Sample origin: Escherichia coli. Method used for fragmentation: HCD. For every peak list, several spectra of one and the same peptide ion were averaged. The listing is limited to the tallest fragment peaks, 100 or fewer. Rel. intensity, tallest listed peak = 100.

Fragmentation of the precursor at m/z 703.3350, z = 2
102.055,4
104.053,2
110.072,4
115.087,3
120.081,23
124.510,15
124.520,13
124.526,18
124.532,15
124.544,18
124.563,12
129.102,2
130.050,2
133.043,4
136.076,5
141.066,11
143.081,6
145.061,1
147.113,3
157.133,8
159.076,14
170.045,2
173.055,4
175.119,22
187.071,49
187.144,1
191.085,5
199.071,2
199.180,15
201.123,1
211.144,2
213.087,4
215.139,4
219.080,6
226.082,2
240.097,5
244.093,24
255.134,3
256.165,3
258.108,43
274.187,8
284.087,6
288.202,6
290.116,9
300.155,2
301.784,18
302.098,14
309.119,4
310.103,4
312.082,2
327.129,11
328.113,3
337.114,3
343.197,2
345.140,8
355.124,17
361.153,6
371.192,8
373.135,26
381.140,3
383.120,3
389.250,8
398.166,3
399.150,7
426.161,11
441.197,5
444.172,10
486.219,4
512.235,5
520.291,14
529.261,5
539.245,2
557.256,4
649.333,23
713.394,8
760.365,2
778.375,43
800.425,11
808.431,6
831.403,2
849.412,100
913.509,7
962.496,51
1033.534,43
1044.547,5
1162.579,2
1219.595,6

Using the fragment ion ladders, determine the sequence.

With m/z 703.3350 and charge 2+, the precursor has a neutral mass of 1404.655 Da.

y fragments, read from the C-terminus, starting with one water and one proton (19.018):
y1 175.119: +156.101 = R
y2 288.202: +113.083 = L/I
y3 389.250: +101.048 = T
y4 520.291: +131.041 = M
y5 649.333: +129.042 = E
y6 778.375: +129.042 = E
y7 849.412: +71.037 = A
y8 962.496: +113.084 = L/I
y9 1033.534: +71.038 = A
y10 1162.579: +129.045 = E
y11 1219.595: +57.016 = G
Going from the last y ion to the whole peptide (MH+): 186.07 = a gap (could be W, or A + D, or E + G, in either order)

Start at 1.007 (a proton) and follow the b series from the N-terminus:
b? 187.071: +186.064 = a gap (could be W, or A + D, or E + G, in either order)
b? 244.093: +57.022 = G
b? 373.135: +129.042 = E
b? 444.172: +71.037 = A
b? 557.256: +113.084 = L/I

Together the steps give {186.064}GEALAEEMTLR, with each open stretch written as its mass. Read L as L or I.

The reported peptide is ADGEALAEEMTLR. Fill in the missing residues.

- AD: calculated 186.064, observed 186.064
Total: 1404.655 Da calculated, 1404.655 Da from the precursor.

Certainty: very strong
Ion assignments: y1 at 175.119; y2 at 288.202; y3 at 389.250; y4 at 520.291; y5 at 649.333; y6 at 778.375; y7 at 849.412; y8 at 962.496; y9 at 1033.534; y10 at 1162.579; y11 at 1219.595; b2 at 187.071; b3 at 244.093; b4 at 373.135; b5 at 444.172; b6 at 557.256; y6-H2O at 760.365; y7-H2O at 831.403; b3-H2O at 226.082; b4-H2O at 355.124; b5-H2O at 426.161; b6-H2O at 539.245; a2 at 159.076; a4 at 345.140; a6 at 529.261; internal DG-CO at 145.061; internal DG at 173.055; internal TL-CO at 187.144; internal TL at 215.139; internal GEA-H2O at 240.097; internal ALA at 256.165; internal GEA at 258.108; internal DGE-H2O at 284.087; internal DGE at 302.098; internal GEAL at 371.192; imm E at 102.055; imm M at 104.053